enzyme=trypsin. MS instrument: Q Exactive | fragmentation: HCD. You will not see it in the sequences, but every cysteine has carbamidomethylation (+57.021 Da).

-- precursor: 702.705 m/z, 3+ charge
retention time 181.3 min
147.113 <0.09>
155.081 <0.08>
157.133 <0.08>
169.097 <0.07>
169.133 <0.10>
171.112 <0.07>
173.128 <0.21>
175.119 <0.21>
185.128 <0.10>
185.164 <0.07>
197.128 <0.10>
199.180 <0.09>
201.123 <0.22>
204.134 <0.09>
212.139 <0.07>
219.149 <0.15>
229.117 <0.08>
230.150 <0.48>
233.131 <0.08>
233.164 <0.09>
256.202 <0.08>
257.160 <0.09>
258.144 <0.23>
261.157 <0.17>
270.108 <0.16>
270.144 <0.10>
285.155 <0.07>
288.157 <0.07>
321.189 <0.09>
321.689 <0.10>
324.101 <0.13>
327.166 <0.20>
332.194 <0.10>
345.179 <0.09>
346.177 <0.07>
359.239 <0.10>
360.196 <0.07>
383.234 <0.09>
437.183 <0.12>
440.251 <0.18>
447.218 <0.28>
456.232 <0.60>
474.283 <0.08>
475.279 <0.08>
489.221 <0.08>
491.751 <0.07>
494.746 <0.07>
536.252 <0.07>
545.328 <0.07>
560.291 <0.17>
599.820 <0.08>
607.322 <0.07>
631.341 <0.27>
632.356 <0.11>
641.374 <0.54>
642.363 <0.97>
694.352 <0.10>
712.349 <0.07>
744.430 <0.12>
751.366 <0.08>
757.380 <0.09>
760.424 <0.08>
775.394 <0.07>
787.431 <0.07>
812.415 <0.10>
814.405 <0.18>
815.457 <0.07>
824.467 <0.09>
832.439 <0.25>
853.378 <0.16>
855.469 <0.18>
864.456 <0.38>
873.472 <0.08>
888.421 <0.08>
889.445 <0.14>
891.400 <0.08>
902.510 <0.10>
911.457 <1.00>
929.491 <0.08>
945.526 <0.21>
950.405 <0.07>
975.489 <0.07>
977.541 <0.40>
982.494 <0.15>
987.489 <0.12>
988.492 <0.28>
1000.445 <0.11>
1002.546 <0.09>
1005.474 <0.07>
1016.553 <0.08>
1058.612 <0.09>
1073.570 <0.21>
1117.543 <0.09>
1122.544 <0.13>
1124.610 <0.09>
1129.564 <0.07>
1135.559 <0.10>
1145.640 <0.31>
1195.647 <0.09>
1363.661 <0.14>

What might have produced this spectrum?
VQHELSGLLFAPGDPADLAR
Assignment confidence: confident

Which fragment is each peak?
175.119 [y1+], 359.239 [y3+], 642.363 [y6+], 757.380 [y7+], 814.405 [y8+], 911.457 [y9+], 456.232 [y9++], 982.494 [y10+], 491.751 [y10++], 1129.564 [y11+], 607.322 [b5+], 694.352 [b6+], 751.366 [b7+], 864.456 [b8+], 977.541 [b9+], 1124.610 [b10+], 1195.647 [b11+], 258.144 [internal LSG], 270.108 [internal PGD]
Probable co-eluting peptide: FVDGRPSEVFLDVPALGQR [z=3] - 641.374 [y6+], 855.469 [y8+], 888.421 [b8+], 987.489 [b9+]